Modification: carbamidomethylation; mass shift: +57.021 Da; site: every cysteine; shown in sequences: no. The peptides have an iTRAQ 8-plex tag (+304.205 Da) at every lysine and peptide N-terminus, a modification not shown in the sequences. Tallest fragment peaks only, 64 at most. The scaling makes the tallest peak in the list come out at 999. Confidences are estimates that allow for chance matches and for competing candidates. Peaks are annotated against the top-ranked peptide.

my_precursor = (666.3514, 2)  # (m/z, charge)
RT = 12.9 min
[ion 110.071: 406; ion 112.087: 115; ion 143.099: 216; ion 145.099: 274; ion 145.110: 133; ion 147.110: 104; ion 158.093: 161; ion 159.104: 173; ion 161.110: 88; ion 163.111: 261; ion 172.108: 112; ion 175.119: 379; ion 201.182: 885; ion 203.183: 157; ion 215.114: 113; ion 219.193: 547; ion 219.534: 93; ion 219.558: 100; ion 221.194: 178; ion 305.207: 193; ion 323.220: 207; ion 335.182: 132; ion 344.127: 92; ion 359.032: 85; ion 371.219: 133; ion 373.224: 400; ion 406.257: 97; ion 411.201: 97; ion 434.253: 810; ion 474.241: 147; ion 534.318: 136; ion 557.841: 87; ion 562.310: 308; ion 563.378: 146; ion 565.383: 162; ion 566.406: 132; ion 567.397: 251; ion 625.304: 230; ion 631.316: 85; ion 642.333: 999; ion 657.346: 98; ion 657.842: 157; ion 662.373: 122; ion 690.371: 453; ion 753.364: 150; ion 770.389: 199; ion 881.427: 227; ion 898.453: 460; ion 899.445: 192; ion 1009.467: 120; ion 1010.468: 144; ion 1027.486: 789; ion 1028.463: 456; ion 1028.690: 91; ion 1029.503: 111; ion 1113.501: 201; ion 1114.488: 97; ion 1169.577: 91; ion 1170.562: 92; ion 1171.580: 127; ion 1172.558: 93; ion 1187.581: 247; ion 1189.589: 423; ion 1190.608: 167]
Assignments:
| m/z | ion |
|---|---|
| 175.119 | y1 +R |
| 474.241 | y6 |
| 642.333 | y8 +PA |
| 770.389 | y9 +Q |
| 898.453 | y10 +Q |
| 434.253 | b1 +E |
| 562.310 | b2 +Q |
| 690.371 | b3 +Q |
| 158.093 | y1-NH3 |
| 215.114 | y2-NH3 |
| 625.304 | y8-NH3 |
| 753.364 | y9-NH3 |
| 881.427 | y10-NH3 |
| 406.257 | a1 |
| 534.318 | a2 |
| 662.373 | a3 |
| 657.346 | prec-H2O++ |
| 657.842 | prec-NH3++ |
| 411.201 | int(PAGGGA) |
| 112.087 | imm(R-NH3) |
What it could be:
1. EQQPAGGGAGR (0.99)
Monoisotopic mass: 1330.6896 Da; Share of listed intensity explained: 37%; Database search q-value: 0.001; Protein match: C-type lectin domain-containing protein (C7M84_006993, A0A3R7P3L1); Protein positions: 244-254; Protein's organism: Penaeus vannamei; Order not shown by the fragments: P4-A5, G6-G10

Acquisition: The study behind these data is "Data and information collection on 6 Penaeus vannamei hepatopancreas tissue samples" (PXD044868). In terms of species, the sample is from Penaeus vannamei. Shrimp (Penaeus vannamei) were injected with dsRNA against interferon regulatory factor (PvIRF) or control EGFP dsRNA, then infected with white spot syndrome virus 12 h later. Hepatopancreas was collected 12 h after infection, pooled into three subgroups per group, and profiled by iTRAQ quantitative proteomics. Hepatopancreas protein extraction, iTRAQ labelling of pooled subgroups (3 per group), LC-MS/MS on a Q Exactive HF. Experimental condition: material: hepatopancreas; treatment: white spot syndrome virus infection; time: 12 h post infection. Digestion: trypsin. Note that the instrument was Q Exactive HF.